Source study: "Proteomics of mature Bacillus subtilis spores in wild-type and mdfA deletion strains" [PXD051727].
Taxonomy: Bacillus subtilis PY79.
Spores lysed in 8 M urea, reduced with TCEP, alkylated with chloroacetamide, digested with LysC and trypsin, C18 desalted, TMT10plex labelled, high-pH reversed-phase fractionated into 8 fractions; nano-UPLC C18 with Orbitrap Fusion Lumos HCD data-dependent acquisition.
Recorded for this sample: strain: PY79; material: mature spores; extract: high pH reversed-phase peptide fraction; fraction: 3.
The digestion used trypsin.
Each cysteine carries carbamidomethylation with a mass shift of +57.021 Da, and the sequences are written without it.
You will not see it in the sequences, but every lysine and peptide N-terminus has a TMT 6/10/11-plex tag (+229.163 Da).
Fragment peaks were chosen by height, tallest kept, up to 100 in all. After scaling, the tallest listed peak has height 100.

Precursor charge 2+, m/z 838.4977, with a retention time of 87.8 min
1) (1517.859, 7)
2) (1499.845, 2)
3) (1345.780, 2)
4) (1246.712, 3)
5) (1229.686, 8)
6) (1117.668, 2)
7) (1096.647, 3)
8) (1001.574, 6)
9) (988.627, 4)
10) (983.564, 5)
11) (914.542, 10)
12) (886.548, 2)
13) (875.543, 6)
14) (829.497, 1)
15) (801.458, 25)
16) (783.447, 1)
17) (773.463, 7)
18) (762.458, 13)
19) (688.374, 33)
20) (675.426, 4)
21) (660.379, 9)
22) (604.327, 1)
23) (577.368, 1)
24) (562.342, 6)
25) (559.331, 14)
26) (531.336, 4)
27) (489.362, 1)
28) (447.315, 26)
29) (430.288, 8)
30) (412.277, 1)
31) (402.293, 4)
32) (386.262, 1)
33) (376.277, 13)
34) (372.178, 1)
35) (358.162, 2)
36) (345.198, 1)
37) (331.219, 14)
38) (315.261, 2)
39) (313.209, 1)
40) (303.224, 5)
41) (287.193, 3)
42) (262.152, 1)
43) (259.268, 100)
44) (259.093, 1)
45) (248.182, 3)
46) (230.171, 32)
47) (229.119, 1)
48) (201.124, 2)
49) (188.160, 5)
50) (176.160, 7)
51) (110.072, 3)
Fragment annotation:
internal IS	201.124
internal VE	229.119
intact tag	230.171
internal EE	259.093
a(1)	303.224
b(1)	331.219
internal VEE	358.162
internal EEL	372.178
y(1)	376.277
a(2)	402.293
b(2)-H2O	412.277
b(2)	430.288
y(2)	447.315
a(3)	531.336
b(3)	559.331
y(3)	562.342
a(4)	660.379
y(4)	675.426
b(4)	688.374
y(5)	762.458
a(5)	773.463
b(5)-H2O	783.447
b(5)	801.458
precursor-H2O++	829.497
y(6)	875.543
a(6)	886.548
b(6)	914.542
b(7)-H2O	983.564
y(7)	988.627
b(7)	1001.574
b(8)-H2O	1096.647
y(8)	1117.668
b(9)	1229.686
y(9)	1246.712
y(10)	1345.780
Peptide matches:
- TVEELISLDAK: almost certain
PTMs: only the fixed ones
Molecular formula: C69[13C]8H132N14[15N]2O24
Error: -0.1 ppm
Intensity explained: 67%
Backbone bonds with an ion: 10 of 10
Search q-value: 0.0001
Protein's organism: Bacillus subtilis
Observed mass: 1674.981 Da
Residues the ladder does not order: none